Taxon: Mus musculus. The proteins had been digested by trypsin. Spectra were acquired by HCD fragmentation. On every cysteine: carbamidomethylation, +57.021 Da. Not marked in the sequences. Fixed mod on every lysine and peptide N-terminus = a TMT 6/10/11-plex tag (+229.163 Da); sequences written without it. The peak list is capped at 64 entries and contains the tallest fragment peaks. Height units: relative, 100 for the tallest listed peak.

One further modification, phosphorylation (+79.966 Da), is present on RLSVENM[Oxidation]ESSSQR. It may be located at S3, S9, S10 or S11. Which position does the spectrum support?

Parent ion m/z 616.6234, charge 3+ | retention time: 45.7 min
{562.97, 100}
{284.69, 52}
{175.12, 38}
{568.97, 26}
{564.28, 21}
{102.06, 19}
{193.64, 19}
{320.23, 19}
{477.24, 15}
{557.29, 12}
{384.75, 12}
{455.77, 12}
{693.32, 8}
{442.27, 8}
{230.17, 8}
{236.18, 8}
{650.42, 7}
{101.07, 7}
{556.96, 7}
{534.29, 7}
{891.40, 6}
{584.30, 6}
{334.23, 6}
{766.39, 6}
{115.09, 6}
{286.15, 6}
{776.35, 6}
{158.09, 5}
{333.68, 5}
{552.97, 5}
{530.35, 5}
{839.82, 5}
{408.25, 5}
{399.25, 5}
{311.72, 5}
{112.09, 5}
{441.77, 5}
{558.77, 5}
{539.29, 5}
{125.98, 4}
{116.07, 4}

The observation of b3++ at 333.68, y5 at 564.28 and y6 at 693.32 is consistent with S3 and inconsistent with S9. Take y4 at 477.24, y5 at 564.28 and y6 at 693.32: this evidence fits S3 and not S10. Checked against y4 at 477.24, y5 at 564.28 and y6 at 693.32: S3 fits, no fit for S11. The modification is located at S3, i.e. RLS[Phospho]VENM[Oxidation]ESSSQR.

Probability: 99%
Marked peaks: 101.07 [Q immonium] | 102.06 [E immonium] | 112.09 [R-NH3 immonium] | 158.09 [y1-NH3] | 175.12 [y1] | 193.64 [b1++] | 230.17 [cleaved tag] | 284.69 [b3-H3PO4++] | 286.15 [y2-NH3] | 333.68 [b3++] | 334.23 [b4-H3PO4++] | 455.77 [b6-H3PO4++] | 477.24 [y4] | 564.28 [y5] | 693.32 [y6] | 776.35 [y7-CH4SO]